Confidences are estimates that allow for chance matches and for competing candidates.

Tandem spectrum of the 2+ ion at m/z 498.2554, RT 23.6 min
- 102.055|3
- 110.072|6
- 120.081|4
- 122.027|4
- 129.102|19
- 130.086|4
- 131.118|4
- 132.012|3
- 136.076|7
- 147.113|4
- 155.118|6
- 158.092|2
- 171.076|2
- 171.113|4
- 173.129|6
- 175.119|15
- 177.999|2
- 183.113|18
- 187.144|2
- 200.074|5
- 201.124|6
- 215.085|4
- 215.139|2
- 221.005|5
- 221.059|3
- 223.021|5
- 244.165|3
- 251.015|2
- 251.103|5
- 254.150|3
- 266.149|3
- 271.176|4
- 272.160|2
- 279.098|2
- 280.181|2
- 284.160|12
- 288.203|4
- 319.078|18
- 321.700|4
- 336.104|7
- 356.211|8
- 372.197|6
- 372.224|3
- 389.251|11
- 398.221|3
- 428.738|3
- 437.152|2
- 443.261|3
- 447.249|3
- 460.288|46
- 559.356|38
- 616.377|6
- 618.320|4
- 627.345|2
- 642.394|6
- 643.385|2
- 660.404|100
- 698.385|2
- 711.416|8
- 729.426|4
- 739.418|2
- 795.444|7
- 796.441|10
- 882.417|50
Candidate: LC(cys)TVATLR
Estimated confidence: 90%
Modified residues: cysteinylation on C2
Elemental formula: C40H74N12O13S2
Precursor mass error: +2.3 ppm
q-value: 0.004
Protein: Albumin (ALB, P02768)
Protein positions: 98-105
Protein's organism: Homo sapiens
Order not fixed by the main ion series: none
Identified fragments:
mz,ion
158.092,y1-NH3
171.113,VA internal
173.129,TV-CO internal
175.119,y1
183.113,TV-H2O internal
187.144,TL-CO internal
201.124,TV internal
215.139,TL internal
254.150,TVA-H2O internal
271.176,y2-NH3
272.160,TVA internal
280.181,y5^2
288.203,y2
321.700,y6-H2O^2
336.104,b2
372.224,y3-NH3
389.251,y3
437.152,b3
443.261,y4-NH3
460.288,y4
559.356,y5
642.394,y6-H2O
660.404,y6
882.417,y7

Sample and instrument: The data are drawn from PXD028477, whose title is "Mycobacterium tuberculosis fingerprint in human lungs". Organisms in this study: Homo sapiens and Mycobacterium tuberculosis H37Rv. Recorded for this sample: material: exhaled breath condensate; extract: total protein, trypsin digest. The digesting enzyme was trypsin. These spectra were measured on Q Exactive HF-X.